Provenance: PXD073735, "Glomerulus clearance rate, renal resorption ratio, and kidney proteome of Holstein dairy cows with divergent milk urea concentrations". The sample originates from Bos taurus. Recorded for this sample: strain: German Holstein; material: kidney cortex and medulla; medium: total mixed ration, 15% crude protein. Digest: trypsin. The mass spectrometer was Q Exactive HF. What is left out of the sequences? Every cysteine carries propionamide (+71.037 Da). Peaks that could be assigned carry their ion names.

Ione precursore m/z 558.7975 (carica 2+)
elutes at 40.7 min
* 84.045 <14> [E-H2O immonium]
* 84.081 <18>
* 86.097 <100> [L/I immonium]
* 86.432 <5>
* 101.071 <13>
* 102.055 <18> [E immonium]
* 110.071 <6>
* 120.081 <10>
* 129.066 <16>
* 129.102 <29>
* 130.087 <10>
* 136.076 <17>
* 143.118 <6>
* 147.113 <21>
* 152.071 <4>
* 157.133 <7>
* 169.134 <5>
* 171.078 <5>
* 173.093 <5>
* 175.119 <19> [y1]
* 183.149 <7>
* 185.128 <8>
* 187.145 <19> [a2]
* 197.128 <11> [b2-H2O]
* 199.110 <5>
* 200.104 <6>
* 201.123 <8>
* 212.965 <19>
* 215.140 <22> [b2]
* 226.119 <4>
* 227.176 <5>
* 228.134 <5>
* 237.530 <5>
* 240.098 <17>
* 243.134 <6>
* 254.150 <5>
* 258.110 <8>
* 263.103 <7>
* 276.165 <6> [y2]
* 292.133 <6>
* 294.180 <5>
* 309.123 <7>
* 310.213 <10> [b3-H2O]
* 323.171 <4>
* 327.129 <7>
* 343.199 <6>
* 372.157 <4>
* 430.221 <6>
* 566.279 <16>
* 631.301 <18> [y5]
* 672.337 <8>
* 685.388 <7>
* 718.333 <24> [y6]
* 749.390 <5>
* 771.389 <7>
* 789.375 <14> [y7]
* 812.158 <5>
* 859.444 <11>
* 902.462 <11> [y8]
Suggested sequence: LTLASPEETR - 99%
Modified residues: none; Matched intensity: 42%; Bonds covered: 6 of 9; Measured neutral mass: 1115.580 Da; Stretches of unproven order: L1-T2, P6-E8